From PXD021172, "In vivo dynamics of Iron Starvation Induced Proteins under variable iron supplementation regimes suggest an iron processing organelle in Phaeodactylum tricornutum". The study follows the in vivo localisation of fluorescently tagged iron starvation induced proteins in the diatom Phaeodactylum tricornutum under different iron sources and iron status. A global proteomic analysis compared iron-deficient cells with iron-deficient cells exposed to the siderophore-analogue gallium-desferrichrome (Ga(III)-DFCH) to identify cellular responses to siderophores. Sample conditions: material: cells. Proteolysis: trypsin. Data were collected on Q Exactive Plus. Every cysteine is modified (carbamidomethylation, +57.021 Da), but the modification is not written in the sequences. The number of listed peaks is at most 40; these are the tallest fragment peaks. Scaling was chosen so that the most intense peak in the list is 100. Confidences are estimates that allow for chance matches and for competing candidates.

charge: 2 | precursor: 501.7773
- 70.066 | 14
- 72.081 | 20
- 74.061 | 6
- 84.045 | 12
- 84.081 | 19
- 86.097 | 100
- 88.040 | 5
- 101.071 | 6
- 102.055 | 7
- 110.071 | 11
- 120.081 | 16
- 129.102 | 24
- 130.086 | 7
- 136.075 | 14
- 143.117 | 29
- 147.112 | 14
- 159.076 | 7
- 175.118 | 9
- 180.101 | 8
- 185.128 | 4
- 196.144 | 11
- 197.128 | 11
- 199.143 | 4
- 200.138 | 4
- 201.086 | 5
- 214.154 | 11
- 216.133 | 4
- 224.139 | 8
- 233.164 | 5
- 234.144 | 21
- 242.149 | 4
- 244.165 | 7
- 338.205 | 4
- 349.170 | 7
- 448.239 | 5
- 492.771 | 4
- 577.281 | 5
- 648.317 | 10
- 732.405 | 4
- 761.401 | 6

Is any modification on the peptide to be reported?
No reportable modification.

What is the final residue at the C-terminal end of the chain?
Lysine (K)

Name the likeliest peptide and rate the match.
QLLAEVDSK
Match probability: 0.99

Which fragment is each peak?
72.081  imm. V
84.045  imm. E-H2O
84.081  imm. K-NH3
86.097  imm. L/I
88.040  imm. D
101.071  a1
102.055  imm. E
129.102  y1-H2O
130.086  y1-NH3
147.112  y1
185.128  int. LA
201.086  int. AE
214.154  a2
216.133  y2-H2O
224.139  b2-H2O
234.144  y2
242.149  b2
338.205  b3-NH3
349.170  y3
448.239  y4
492.771  precursor-H2O 2+
577.281  y5
648.317  y6
761.401  y7